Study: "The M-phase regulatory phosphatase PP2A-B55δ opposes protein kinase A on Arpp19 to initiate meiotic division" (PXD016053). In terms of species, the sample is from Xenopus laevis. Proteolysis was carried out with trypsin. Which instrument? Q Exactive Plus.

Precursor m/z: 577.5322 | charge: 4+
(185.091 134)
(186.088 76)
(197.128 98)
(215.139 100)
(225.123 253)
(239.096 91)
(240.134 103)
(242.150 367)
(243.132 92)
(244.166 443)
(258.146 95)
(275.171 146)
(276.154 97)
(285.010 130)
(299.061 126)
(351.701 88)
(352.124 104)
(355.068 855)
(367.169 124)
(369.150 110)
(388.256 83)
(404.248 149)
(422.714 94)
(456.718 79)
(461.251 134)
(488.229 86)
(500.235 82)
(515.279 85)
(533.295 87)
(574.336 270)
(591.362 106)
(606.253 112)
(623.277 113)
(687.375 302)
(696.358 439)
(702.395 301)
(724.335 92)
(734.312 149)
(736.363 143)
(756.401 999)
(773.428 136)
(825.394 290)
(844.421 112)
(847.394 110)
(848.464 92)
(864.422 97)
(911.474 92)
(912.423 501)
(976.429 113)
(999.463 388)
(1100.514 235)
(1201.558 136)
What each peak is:
b_2-NH3 225.123
b_2 242.150
y_2-H2O 258.146
y_2 276.154
y_3 404.248
y_7²⁺ 456.718
y_8²⁺ 500.235
y_4-H2O 515.279
y_4 533.295
y_5 696.358
b_6 736.363
y_6 825.394
b_7-NH3 847.394
b_7 864.422
y_7 912.423
y_8 999.463
y_9 1100.514
y_10 1201.558
Rank 1: IQEIHDQLETTSSEYEKEK
Assignment confidence: 99%
PTMs: none; Formula: C98H155N25O39; Intensity explained: 37%; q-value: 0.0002; Residues whose order the peaks leave open: I1-Q2, E3-D6, L8-E9, E18-K19